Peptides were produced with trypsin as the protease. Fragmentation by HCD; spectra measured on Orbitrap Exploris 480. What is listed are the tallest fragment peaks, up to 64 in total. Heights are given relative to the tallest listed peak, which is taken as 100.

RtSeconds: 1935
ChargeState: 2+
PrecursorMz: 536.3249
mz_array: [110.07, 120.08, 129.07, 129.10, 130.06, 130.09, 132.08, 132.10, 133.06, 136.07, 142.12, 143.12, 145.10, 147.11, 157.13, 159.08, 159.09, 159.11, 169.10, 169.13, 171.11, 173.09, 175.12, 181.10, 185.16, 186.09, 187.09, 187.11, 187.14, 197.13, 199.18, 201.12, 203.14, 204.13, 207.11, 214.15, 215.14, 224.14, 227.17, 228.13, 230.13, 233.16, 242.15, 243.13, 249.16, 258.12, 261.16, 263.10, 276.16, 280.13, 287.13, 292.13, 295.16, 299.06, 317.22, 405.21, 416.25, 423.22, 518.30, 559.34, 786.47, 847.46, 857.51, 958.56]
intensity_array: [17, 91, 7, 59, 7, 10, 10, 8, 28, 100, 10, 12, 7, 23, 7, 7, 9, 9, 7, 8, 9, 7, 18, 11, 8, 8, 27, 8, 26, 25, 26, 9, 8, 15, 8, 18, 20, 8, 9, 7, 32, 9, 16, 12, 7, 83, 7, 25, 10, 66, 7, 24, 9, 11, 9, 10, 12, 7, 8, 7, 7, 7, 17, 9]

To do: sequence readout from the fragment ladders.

The 2+ precursor ion, m/z 536.3249, has neutral mass 1070.635 Da.

Here is the y series, read from the C-terminus and starting from water plus a proton (19.018):
y1 147.11: +128.09 = K
y2 204.13: +57.02 = G
y3 317.22: +113.09 = L/I
y5 559.34: +242.12 = perhaps E + L/I, or K + N, or N + Q (order unknown)
y7 786.47: +227.13 = perhaps A + R, or L/I + N, or Q + V (order unknown)
y8 857.51: +71.04 = A
y9 958.56: +101.05 = T
Taking the last y ion from MH+ leaves 113.08 = L/I

Sequence with mass gaps: LTA[gap 227.13][gap 242.12]LGK. L is written for L/I.

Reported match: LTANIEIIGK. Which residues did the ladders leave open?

NI weighs 227.127, for the gap of 227.13.
EI weighs 242.127, for the gap of 242.12.
Its calculated mass is 1070.634 Da, and the precursor gives 1070.635.

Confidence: 99%
Marked peaks:
y1-H2O: 129.10
a2: 187.14
b2-H2O: 197.13
y1: 147.11
b2: 215.14
y8: 857.51
y2: 204.13
y1-NH3: 130.09
y3: 317.22
y9: 958.56
y2-NH3: 187.11
y7: 786.47
y5: 559.34